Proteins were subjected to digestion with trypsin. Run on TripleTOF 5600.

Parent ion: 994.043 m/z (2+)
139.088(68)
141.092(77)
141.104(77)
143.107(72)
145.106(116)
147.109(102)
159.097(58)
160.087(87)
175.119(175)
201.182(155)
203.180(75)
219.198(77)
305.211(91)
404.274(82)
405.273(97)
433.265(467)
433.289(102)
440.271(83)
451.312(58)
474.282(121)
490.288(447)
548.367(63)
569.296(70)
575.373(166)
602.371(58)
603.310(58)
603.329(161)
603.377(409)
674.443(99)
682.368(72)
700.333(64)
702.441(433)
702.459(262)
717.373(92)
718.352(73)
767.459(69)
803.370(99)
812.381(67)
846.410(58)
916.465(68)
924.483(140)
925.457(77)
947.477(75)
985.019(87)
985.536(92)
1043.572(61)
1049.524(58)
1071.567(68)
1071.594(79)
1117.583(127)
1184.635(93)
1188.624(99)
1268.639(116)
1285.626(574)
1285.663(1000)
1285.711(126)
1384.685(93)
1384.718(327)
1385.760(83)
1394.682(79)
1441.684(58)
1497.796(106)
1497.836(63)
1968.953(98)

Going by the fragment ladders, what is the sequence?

The neutral mass is 1986.071 Da for the 2+ precursor at m/z 994.043.

With water plus a proton (19.018) as the starting point, the y ladder from the C-terminus reads:
y1 175.119: +156.101 = R
y3 474.282: +299.163 = a gap that could be L/I + W
y4 603.329: +129.047 = E
y5 717.373: +114.044 = N
y6 846.410: +129.037 = E
y7 947.477: +101.067 = T
y9 1117.583: +170.106 = a gap that could be A + V, or G + L/I
y10 1188.624: +71.041 = A
y11 1285.663: +97.039 = P
y12 1384.718: +99.055 = V
y13 1497.796: +113.078 = L/I
Subtracting the last y ion from MH+: 489.28 = a gap that could be A + N, or G + Q, after taking off the terminal +304.21

b fragments, read from the N-terminus, starting with one proton (1.007):
b1 433.265: +432.258 = Q with the terminal +304.21
b2 490.288: +57.023 = G
b3 603.377: +113.089 = L/I
b4 702.441: +99.064 = V

Partial sequence: [+304.2054]-QGLVPA<170.106>TENE<299.163>R. I and L are not distinguished.

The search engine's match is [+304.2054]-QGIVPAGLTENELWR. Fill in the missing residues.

The gap of 170.106 is GL, calculated 170.106.
The gap of 299.163 is LW, calculated 299.163.
Total: 1986.084 Da calculated, 1986.071 Da from the precursor.

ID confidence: 99%
Assignments: y1 = 175.119, y3 = 474.282, y4 = 603.329, y5 = 717.373, y6 = 846.410, y7 = 947.477, y9 = 1117.583, y10 = 1188.624, y11 = 1285.663, y12 = 1384.718, y13 = 1497.796, b1 = 433.265, b2 = 490.288, b3 = 603.377, b4 = 702.441, y5-NH3 = 700.333, y11-NH3 = 1268.639, a1 = 405.273, a3 = 575.373, parent-NH3++ = 985.536, internal PAGLTE = 569.296, intact tag = 305.211